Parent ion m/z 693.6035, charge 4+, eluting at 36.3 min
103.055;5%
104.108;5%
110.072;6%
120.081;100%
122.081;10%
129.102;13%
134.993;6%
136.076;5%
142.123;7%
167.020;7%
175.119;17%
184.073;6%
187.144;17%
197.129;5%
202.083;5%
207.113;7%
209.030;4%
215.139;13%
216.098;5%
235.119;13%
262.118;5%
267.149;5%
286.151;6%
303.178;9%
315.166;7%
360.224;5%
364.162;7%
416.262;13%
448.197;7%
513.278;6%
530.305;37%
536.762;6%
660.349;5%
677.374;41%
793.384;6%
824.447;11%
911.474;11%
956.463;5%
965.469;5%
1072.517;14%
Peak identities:
m/z 175.119: y1 +R
m/z 303.178: y2 +Q
m/z 416.262: y3 +L
m/z 530.305: y4 +N
m/z 677.374: y5 +F
m/z 824.447: y6 +F
m/z 911.474: y7 +S
m/z 215.139: b2 +IT
m/z 793.384: b7
m/z 286.151: y2-NH3
m/z 513.278: y4-NH3
m/z 197.129: b2-H2O
m/z 965.469: b18-H2O++
m/z 187.144: a2
m/z 216.098: int(TN)
m/z 235.119: int(PH)
m/z 262.118: int(FN)
m/z 364.162: int(PHE)
m/z 110.072: immonium H
m/z 120.081: immonium F
Proposed sequence: ITTNPHEPLKDHSTTSTSFFNLQR
Reliability: 90%
Modified residues: none | Chemical formula: C121H187N35O40 | Calculated monoisotopic mass: 2770.3675 Da | Explained intensity: 71%

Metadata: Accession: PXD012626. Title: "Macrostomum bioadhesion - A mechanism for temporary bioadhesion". organism=Macrostomum lignano. Digestion: trypsin. Fragmentation by HCD; spectra measured on Q Exactive.